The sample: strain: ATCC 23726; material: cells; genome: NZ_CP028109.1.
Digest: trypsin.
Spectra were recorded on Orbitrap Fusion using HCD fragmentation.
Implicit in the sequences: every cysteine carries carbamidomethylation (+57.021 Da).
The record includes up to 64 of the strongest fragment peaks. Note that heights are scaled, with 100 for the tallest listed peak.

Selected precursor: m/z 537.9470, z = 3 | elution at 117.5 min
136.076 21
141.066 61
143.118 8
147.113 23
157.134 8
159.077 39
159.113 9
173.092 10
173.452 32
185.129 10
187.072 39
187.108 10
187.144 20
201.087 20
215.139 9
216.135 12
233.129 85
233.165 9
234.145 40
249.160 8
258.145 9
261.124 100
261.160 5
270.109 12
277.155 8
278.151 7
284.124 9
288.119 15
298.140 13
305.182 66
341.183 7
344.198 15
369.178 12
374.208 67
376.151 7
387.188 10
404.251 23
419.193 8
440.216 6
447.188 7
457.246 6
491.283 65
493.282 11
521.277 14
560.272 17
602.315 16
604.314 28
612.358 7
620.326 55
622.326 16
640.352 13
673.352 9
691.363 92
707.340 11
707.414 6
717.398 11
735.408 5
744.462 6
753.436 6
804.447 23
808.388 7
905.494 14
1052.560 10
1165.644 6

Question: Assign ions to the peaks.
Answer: 147.113 [y1], 234.145 [y2], 305.182 [y3], 404.251 [y4], 491.283 [y5], 620.326 [y6], 691.363 [y7], 804.447 [y8], 905.494 [y9], 1052.560 [y10], 1165.644 [y11], 187.072 [b2], 284.124 [b3], 447.188 [b4], 560.272 [b5], 707.340 [b6], 808.388 [b7], 216.135 [y2-H2O], 602.315 [y6-H2O], 673.352 [y7-H2O], 159.077 [a2], 419.193 [a4], 157.134 [internal LA-CO], 159.113 [internal SV-CO], 173.092 [internal AE-CO], 185.129 [internal LA], 187.108 [internal SV], 187.144 [internal TL-CO], 201.087 [internal AE], 215.139 [internal TL], 233.129 [internal PY-CO], 233.165 [internal LF-CO], 249.160 [internal YL-CO], 258.145 [internal SVA], 261.124 [internal PY], 261.160 [internal LF], 270.109 [internal AES-H2O], 277.155 [internal YL], 288.119 [internal AES], 374.208 [internal PYL], 376.151 [internal DPY], 387.188 [internal AESV], 521.277 [internal PYLF], 622.326 [internal PYLFT], 735.408 [internal PYLFTL], 136.076 [immonium Y]

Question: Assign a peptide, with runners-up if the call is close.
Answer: ADPYLFTLAESVASK
Chance of being right: 99%

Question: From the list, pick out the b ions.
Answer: b2, b3, b4, b5, b6 and b7.

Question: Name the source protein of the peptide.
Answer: adenosylhomocysteine nucleosidase (mtnN, D5RA59), residues 123 to 137.